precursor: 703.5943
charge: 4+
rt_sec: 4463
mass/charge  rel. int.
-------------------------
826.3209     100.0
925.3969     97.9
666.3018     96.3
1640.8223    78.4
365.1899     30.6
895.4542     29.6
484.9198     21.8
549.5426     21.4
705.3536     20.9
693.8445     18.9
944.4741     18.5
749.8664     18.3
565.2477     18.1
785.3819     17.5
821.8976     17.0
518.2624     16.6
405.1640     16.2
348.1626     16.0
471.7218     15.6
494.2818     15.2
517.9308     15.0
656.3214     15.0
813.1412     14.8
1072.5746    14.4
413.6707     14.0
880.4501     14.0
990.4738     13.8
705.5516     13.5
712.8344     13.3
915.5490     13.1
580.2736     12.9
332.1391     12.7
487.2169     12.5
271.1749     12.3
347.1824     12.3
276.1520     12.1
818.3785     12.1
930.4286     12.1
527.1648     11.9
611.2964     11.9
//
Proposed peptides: {"VHQPPPVHQTFETAAFVVC[Carbamidomethyl]SFC[Carbamidomethyl]PR": "good"}
Calculated monoisotopic mass: 2810.3421 Da; Precursor mass error: +2.1 ppm; Cleavages seen: 7 of 23; Protein's organism: Flavobacterium johnsoniae
Explained peaks: y6 (826.32), y7 (925.40), y5 (666.30), b15 (1640.82), b3 (365.19), b13^2 (749.87), b14^2 (785.38), y6-NH3^2 (405.16), b3-NH3 (348.16), y6^2 (413.67), b3-H2O (347.18)

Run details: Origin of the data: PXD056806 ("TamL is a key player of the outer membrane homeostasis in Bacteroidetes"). The specimen is from Flavobacterium johnsoniae. Sample conditions: medium: CYE medium. Enzymatic digestion was performed using trypsin. Measurements were performed with timsTOF Pro as the instrument.